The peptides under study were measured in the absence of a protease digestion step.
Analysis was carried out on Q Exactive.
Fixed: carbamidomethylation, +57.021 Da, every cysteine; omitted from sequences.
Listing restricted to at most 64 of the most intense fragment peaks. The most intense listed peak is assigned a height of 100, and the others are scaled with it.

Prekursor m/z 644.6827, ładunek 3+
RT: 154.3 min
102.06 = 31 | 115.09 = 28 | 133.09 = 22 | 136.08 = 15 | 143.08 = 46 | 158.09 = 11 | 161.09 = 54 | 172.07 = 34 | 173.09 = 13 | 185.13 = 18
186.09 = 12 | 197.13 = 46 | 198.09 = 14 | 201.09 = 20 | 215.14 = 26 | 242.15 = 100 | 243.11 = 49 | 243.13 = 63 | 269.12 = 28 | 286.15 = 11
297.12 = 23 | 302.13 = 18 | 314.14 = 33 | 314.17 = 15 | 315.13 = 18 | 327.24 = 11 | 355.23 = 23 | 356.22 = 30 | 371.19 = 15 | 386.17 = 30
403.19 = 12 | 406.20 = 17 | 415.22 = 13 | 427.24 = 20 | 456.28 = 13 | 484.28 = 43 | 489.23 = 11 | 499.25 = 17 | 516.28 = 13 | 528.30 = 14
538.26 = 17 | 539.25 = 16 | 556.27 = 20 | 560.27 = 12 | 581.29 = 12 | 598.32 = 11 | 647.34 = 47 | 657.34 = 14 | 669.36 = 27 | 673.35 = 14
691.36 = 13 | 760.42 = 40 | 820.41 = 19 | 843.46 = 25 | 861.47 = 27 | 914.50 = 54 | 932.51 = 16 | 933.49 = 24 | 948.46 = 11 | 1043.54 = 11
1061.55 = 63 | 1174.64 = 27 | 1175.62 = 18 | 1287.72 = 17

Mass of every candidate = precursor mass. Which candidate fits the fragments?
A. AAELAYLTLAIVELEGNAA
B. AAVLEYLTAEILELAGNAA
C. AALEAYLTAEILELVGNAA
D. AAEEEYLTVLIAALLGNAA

Which one? B, AAVLEYLTAEILELAGNAA. How many b and y ions does each candidate match? 2 for A, 14 for B, 3 for C and 2 for D.

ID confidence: secure
Interpreted peaks: 161.09 = y2+ | 403.19 = y5+ | 516.28 = y6+ | 143.08 = b2+ | 242.15 = b3+ | 355.23 = b4+ | 484.28 = b5+ | 647.34 = b6+ | 760.42 = b7+ | 861.47 = b8+ | 932.51 = b9+ | 1061.55 = b10+ | 1174.64 = b11+ | 1287.72 = b12+ | 314.14 = y4-H2O+ | 315.13 = y4-NH3+ | 386.17 = y5-NH3+ | 499.25 = y6-NH3+ | 843.46 = b8-H2O+ | 914.50 = b9-H2O+ | 1043.54 = b10-H2O+ | 115.09 = a2+ | 327.24 = a4+ | 456.28 = a5+ | 158.09 = internal-NA-CO | 172.07 = internal-GN | 173.09 = internal-TA | 185.13 = internal-LA | 186.09 = internal-NA | 197.13 = internal-LT-H2O | 201.09 = internal-AE | 215.14 = internal-LT | 243.11 = internal-AGN | 243.13 = internal-LE | 302.13 = internal-TAE | 314.17 = internal-AEI | 371.19 = internal-ELAG | 406.20 = internal-LEY | 415.22 = internal-LTAE | 102.06 = Imm-E | 136.08 = Imm-Y